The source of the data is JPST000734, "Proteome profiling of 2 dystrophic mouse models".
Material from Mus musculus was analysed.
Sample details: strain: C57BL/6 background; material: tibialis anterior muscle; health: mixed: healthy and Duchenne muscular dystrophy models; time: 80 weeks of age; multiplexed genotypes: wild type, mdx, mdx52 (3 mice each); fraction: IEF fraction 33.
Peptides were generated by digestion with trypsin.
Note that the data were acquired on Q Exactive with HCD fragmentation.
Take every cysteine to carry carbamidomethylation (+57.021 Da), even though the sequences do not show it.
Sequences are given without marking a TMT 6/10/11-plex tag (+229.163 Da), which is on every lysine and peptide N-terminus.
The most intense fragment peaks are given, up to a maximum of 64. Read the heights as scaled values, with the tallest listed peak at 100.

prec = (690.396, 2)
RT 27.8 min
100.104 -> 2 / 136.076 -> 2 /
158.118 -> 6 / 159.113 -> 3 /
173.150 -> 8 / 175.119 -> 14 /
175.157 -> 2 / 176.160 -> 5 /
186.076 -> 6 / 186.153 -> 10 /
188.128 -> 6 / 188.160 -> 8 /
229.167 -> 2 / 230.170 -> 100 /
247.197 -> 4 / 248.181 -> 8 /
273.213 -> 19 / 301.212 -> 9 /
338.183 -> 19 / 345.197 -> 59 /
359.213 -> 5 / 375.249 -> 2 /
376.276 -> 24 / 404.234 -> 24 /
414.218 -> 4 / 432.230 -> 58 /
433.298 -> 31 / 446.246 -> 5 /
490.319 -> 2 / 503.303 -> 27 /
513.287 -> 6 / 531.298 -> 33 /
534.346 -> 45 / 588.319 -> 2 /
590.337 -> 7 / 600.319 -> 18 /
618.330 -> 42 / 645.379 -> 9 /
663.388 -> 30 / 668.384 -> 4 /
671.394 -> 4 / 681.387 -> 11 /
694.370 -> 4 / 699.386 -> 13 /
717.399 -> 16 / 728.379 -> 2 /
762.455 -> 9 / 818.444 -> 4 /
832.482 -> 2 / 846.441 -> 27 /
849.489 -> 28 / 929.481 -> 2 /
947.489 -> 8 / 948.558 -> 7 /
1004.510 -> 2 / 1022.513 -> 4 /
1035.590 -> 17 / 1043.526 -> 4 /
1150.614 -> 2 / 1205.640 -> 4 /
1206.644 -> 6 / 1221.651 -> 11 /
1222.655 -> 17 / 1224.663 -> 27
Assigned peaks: y1 376.276, y2 433.298, y3 534.346, y4 663.388, y5 762.455, y6 849.489, y7 948.558, y8 1035.590, b1 345.197, b2 432.230, b3 531.298, b4 618.330, b5 717.399, b6 846.441, b7 947.489, b8 1004.510, y4-H2O 645.379, b2-H2O 414.218, b3-H2O 513.287, b4-H2O 600.319, b5-H2O 699.386, b7-H2O 929.481, a2 404.234, a3 503.303, a4 590.337, a6 818.444, parent-H2O^2 681.387, cleaved tag 230.170
Putative IDs:
1. DSVSVETGK (very high, 99%)
PTMs: only the fixed ones
Molecular formula: C53[13C]8H104N12[15N]2O21
Share of listed intensity explained: 73%
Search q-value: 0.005
Protein match: Myosin-binding protein C, fast-type (Mybpc2, Q5XKE0)
Precursor neutral mass: 1378.777 Da
Stretches of unproven order: none